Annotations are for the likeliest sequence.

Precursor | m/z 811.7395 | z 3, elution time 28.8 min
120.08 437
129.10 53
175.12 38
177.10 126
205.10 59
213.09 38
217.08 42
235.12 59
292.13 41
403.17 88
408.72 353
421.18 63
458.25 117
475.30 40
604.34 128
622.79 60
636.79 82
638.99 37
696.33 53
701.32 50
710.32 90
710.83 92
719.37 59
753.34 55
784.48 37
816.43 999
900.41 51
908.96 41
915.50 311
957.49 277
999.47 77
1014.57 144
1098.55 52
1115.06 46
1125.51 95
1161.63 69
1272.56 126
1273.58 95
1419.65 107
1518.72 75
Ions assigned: 175.12 y1 +R, 475.30 y4 +KTA, 604.34 y5 +E, 719.37 y6 +D, 816.43 y7 +P, 408.72 y7^2, 915.50 y8 +V, 458.25 y8^2, 1014.57 y9 +V, 1161.63 y10 +F, 908.96 y16^2, 957.49 y17^2 +P, 1115.06 y20^2 +SEV, 205.10 b2 +GF, 292.13 b3 +S, 421.18 b4 +E, 1125.51 b11, 1272.56 b12 +F, 636.79 b12^2, 1419.65 b13 +F, 710.32 b13^2, 1518.72 b14 +V, 403.17 b4-18, 701.32 b13-18^2, 177.10 a2, 213.09 PD internal, 217.08 SE internal, 235.12 PH internal, 120.08 imm(F), 710.83 b13^2 M+1
Top hit: GFSEVPHAGDQFFVVPDEKTAR (confidence 99%)
Calculated mass: 2432.1761 Da
Precursor error: +8.5 ppm
Intensity explained: 88%
Bond coverage: 14 of 21
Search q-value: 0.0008
Source protein: Translation initiation factor IF-2 (infB, A0A1M6B4N7)
Location: 590-611
Neutral mass: 2432.197 Da

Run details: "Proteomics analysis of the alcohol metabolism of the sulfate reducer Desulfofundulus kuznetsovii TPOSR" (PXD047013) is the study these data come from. Sample source (organism): Desulfofundulus sp. TPOSR. Conditions of this sample: strain: TPOSR (DSM 110707); genome: GCF_011393055.1; material: cells; treatment: methanol (20 mM) as electron donor; time: mid-exponential phase. Proteins were cut into peptides with trypsin. Precursors were fragmented using HCD; instrument: Orbitrap Exploris 480.